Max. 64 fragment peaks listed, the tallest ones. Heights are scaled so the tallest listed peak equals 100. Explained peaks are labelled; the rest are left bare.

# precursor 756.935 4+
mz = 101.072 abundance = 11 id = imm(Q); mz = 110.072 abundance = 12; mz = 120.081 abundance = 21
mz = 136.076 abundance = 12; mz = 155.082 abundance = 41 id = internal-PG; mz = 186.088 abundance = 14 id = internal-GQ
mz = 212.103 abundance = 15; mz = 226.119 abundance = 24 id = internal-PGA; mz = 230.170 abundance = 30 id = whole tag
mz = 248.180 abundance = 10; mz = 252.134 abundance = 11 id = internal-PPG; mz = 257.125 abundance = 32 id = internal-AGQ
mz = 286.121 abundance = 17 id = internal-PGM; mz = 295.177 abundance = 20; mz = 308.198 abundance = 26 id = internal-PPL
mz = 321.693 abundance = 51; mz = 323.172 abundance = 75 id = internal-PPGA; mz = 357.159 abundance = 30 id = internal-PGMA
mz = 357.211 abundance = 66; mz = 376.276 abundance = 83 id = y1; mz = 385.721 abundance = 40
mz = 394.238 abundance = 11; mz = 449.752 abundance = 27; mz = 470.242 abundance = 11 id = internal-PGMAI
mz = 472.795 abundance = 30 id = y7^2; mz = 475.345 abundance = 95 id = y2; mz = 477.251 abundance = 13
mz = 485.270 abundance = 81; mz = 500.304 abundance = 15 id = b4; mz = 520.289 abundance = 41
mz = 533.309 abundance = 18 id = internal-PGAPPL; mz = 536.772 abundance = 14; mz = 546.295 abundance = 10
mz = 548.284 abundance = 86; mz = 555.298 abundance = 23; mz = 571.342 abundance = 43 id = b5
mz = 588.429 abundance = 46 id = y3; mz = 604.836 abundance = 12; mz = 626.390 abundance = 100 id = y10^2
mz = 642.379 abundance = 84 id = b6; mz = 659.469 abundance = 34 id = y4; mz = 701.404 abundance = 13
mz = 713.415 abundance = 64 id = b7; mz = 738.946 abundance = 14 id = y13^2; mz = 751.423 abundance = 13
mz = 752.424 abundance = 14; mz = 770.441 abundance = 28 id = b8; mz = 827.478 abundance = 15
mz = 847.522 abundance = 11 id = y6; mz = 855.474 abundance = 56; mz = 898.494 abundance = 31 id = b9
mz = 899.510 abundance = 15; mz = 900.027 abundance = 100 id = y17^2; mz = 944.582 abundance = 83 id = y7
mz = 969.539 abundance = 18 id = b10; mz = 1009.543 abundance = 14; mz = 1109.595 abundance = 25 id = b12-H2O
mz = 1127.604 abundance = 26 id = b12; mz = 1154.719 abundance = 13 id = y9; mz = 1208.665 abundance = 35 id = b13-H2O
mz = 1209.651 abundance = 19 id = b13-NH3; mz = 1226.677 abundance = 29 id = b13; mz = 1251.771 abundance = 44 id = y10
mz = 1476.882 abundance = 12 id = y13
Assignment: [TMT6plex]-GAAAAAAGQAGTVPPGAPGAPPLPGMAIVK[TMT6plex] (confidence 0.99)
Mods: a TMT 6/10/11-plex tag on the N-terminus and a TMT 6/10/11-plex tag on K30 | Elemental formula: C130[13C]8H228N34[15N]2O37S | Monoisotopic mass: 3023.6996 Da | Bond coverage: 18 of 29 | Order not fixed by the main ion series: G1-A4, G11-T12, P14-A17, P18-A20, P22-L23, G25-M26

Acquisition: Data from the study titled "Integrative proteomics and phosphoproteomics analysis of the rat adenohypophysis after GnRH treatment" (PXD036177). The sample analysed here came from Rattus norvegicus. Sample conditions: material: adenohypophysis; multiplexed conditions: negative control and GnRH (gonadorelin) treated. The proteins were cleaved with trypsin. Spectra were acquired by HCD fragmentation; the instrument was Q Exactive HF.